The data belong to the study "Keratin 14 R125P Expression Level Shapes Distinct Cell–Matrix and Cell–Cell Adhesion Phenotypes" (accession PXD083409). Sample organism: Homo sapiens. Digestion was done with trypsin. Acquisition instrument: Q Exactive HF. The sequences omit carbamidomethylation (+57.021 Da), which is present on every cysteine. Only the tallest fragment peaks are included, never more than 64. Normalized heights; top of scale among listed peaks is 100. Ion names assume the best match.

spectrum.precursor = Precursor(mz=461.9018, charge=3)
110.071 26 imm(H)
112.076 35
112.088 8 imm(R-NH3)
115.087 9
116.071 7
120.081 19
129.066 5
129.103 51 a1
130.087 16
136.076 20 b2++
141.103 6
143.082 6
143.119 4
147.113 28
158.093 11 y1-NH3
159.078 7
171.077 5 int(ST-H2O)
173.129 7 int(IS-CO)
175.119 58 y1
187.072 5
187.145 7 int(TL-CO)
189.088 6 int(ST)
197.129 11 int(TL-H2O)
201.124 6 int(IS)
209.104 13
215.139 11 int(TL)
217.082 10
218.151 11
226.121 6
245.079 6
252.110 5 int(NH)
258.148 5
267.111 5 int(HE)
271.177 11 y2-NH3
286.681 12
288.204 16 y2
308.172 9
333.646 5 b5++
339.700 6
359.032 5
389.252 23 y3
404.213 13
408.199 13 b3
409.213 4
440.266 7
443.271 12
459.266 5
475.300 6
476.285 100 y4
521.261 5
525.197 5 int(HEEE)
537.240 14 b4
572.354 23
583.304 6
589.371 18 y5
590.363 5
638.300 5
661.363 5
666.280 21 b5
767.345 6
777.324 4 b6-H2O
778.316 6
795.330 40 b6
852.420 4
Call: K(fo)NHEEEISTLR
Confidence: tentative, 40%
Other possibilities: (fo)-KNHEEEISTLR [doubtful, 5%]
Observed mass: 1382.684 Da